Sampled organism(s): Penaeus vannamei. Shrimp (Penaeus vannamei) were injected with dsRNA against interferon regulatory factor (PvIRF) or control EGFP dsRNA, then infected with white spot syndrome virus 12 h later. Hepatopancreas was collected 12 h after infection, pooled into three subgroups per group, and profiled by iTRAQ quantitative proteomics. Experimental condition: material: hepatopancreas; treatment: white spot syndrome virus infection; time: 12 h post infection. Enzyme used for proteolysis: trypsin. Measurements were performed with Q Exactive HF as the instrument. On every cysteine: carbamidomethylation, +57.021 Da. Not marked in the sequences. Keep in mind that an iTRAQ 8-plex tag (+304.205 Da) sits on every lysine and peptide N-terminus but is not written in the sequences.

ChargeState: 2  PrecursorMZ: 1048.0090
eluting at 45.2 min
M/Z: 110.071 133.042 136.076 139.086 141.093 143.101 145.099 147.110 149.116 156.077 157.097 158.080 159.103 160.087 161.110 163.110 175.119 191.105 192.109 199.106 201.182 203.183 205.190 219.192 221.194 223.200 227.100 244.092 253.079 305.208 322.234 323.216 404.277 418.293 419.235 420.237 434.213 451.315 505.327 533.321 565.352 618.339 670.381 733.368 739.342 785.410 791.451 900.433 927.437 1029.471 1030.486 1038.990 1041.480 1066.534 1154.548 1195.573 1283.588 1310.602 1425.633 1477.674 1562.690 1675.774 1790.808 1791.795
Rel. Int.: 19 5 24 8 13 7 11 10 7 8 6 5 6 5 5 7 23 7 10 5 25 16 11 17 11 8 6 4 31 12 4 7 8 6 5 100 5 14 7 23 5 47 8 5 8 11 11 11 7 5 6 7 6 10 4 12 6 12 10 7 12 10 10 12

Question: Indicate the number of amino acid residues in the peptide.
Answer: Number of residues: 16.

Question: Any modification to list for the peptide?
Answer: Nope.

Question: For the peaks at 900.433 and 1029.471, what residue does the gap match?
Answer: Observed 129.038, residue mass 129.043, matched to glutamate (E).

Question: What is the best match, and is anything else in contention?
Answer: DIHDDEGYLDALGMAR
Reliability: 99%

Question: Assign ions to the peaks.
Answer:
m/z 110.071: immonium H
m/z 136.076: immonium Y
m/z 175.119: y1
m/z 420.237: b1
m/z 434.213: y4
m/z 505.327: a2
m/z 533.321: b2
m/z 618.339: y6
m/z 670.381: b3
m/z 733.368: y7
m/z 739.342: b10++
m/z 785.410: b4
m/z 900.433: b5
m/z 1029.471: b6
m/z 1038.990: parent-H2O++
m/z 1066.534: y10
m/z 1195.573: y11
m/z 1310.602: y12
m/z 1425.633: y13
m/z 1477.674: b10
m/z 1562.690: y14
m/z 1675.774: y15